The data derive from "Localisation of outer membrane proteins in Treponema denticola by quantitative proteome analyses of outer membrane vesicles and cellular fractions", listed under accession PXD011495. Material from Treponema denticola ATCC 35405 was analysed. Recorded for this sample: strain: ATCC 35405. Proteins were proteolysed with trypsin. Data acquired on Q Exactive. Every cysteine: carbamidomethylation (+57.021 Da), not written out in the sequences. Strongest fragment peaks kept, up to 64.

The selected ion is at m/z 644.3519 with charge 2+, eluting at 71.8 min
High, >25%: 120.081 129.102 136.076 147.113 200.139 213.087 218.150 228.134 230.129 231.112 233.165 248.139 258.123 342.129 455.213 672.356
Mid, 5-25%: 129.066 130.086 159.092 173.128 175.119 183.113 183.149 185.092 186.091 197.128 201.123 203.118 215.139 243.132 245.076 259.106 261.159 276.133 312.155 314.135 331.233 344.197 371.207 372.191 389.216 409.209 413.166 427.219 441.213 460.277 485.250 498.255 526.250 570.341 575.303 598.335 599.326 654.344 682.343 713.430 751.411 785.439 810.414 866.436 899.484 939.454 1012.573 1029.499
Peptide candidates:
- QFINLPDEIAK (0.99)
Modified residues: none
Calculated monoisotopic mass: 1286.6871 Da
Precursor mass error: +1.7 ppm
Intensity explained: 69%
Bonds covered: 9 of 10
Protein: Lipoprotein (TDE_1463, Q73MP5)
Location: 225-235
Protein's organism: Treponema denticola
Order not shown by the fragments: Q1-F2
Peaks accounted for: 120.08 = Imm-F, 129.10 = y1-H2O, 130.09 = y1-NH3, 147.11 = y1, 185.09 = PD-CO internal, 200.14 = y2-H2O, 201.12 = y2-NH3, 213.09 = PD internal, 215.14 = EI-CO internal, 218.15 = y2, 228.13 = IN internal, 233.17 = FI-CO internal, 243.13 = EI internal, 245.08 = DE internal, 248.14 = a2, 258.12 = b2-H2O, 259.11 = b2-NH3, 261.16 = FI internal, 276.13 = b2, 331.23 = y3, 342.13 = PDE internal, 371.21 = b3-H2O, 372.19 = b3-NH3, 389.22 = b3, 455.21 = LPDE internal, 460.28 = y4, 485.25 = b4-H2O, 526.25 = PDEIA internal, 575.30 = y5, 598.34 = b5-H2O, 654.34 = y6-H2O, 672.36 = y6, 785.44 = y7, 810.41 = b7-H2O, 899.48 = y8, 939.45 = b8-H2O, 1012.57 = y9